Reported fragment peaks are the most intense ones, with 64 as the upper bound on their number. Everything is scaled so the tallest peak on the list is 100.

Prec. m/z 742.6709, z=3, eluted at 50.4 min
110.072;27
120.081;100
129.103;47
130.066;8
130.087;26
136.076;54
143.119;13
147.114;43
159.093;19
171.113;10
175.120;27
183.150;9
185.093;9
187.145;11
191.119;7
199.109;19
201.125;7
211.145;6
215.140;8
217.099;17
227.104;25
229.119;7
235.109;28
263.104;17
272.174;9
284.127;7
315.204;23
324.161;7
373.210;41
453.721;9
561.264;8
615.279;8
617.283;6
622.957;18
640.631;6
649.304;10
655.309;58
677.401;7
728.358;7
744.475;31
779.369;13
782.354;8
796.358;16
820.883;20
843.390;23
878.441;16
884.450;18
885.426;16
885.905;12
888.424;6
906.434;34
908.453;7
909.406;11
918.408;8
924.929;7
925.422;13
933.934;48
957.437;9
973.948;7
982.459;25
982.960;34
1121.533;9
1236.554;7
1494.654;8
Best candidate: unknown
Observed mass: 2224.991 Da

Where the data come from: Digestion of the proteins employed trypsin. Fragmentation was done with HCD.